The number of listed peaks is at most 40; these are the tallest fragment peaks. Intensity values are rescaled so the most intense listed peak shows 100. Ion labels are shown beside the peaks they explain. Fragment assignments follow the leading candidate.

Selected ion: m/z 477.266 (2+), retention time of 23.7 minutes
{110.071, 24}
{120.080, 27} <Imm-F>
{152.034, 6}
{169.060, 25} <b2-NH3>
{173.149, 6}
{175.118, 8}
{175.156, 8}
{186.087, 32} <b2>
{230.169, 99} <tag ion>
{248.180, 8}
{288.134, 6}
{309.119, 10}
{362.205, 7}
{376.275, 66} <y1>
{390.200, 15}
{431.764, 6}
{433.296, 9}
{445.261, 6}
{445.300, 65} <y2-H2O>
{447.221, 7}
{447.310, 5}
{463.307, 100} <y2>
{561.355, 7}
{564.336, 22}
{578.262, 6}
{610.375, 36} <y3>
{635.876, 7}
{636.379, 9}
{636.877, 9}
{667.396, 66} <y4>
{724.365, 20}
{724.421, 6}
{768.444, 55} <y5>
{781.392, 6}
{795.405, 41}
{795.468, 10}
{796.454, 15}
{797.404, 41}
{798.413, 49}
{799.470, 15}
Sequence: GQTGFSK[TMT6plex] - secure
Modifications: a TMT 6/10/11-plex tag on K7 | Elemental formula: C39[13C]4H69N10[15N]O13 | Explained intensity: 59% | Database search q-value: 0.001 | Source protein: 4-aminobutyrate aminotransferase, mitochondrial (ABAT, A0ABI7WPM3) | Position in protein: 185-191 | Observed mass: 952.517 Da

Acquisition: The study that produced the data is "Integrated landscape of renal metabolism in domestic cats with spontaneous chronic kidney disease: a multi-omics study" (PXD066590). In terms of species, the sample is from Felis catus. Experimental condition: material: kidney cortex. For digestion, trypsin was used. Data were collected on Orbitrap Fusion Lumos.